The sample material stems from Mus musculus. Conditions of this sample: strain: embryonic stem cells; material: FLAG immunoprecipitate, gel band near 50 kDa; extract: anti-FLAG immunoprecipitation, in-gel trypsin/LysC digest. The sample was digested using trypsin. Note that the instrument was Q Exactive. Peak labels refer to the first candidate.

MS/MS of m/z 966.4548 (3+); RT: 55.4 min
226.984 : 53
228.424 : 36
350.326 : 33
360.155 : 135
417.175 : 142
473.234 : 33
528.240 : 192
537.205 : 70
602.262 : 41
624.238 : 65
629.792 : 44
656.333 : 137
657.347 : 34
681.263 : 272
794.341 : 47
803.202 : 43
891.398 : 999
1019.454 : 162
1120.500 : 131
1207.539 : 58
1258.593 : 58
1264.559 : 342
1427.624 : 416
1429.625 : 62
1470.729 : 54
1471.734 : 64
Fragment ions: [(537.205, "y4"), (624.238, "y5"), (681.263, "y6"), (794.341, "y7"), (891.398, "y8"), (1019.454, "y9"), (1120.500, "y10"), (1207.539, "y11"), (1264.559, "y12"), (1427.624, "y13"), (528.240, "b4"), (656.333, "b5"), (1258.593, "b10"), (629.792, "b10^2+"), (1470.729, "b12"), (360.155, "internal PFD"), (417.175, "internal GPFD"), (602.262, "internal PLGSSC(+57.02)"), (1471.734, "b12 M+1")]
Best hit: (+27.99)-RDVEKWGPFDLVYGSTQPLGSSC(+57.02)DR
Confidence: 0.70
Lower-ranked matches: RDVEK(+27.99)WGPFDLVYGSTQPLGSSC(+57.02)DR (confidence 0.15); something unlisted (confidence 0.15)
The fragments leave the site open.
Source protein: DNA (cytosine-5)-methyltransferase 3-like (Dnmt3l, Q9CWR8); Protein positions: 266-290